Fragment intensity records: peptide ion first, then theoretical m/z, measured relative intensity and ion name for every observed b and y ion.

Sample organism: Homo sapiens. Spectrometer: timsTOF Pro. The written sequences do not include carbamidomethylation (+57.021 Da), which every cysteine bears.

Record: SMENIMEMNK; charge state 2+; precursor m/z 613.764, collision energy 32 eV
```
392.196 (999) <y3>
462.165 (896) <b4>
575.249 (810) <b5>
348.122 (740) <b3>
879.406 (706) <y7>
521.239 (577) <y4>
1008.449 (413) <y8>
652.279 (250) <y5>
765.363 (95) <y6>
```

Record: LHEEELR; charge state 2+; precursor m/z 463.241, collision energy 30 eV
```
675.331 (999) <y5>
251.150 (372) <b2>
417.246 (251) <y3>
546.288 (247) <y4>
288.203 (218) <y2>
812.390 (185) <y6>
638.278 (95) <b5>
```

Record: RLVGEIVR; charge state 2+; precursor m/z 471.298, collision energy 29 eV
```
555.325 (999) <b5>
387.271 (618) <y3>
672.404 (473) <y6>
785.488 (456) <y7>
516.314 (406) <y4>
573.336 (361) <y5>
767.477 (294) <b7>
426.282 (249) <b4>
668.409 (162) <b6>
```

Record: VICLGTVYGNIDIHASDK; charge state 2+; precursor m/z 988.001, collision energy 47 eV
```
373.190 (999) <b3>
557.268 (937) <y5>
644.344 (874) <b6>
898.463 (718) <y8>
743.412 (697) <b7>
1069.527 (520) <y10>
785.379 (468) <y7>
486.274 (427) <b4>
1232.591 (114) <y11>
1331.659 (94) <y12>
```

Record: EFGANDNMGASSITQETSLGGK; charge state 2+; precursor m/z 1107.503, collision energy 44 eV
```
261.156 (999) <y3>
562.320 (726) <y6>
204.134 (679) <y2>
461.272 (646) <y5>
920.468 (633) <y9>
879.330 (619) <b8>
748.290 (593) <b7>
1278.654 (566) <y13>
1335.675 (533) <y14>
374.240 (473) <y4>
1007.389 (446) <b10>
1120.584 (393) <y11>
634.247 (380) <b6>
819.421 (366) <y8>
1033.552 (353) <y10>
691.362 (306) <y7>
1207.616 (240) <y12>
```

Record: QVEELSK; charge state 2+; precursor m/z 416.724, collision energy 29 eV
```
357.177 (999) <b3>
476.271 (775) <y4>
347.229 (666) <y3>
704.383 (581) <y6>
234.145 (519) <y2>
605.314 (519) <y5>
686.336 (372) <b6>
```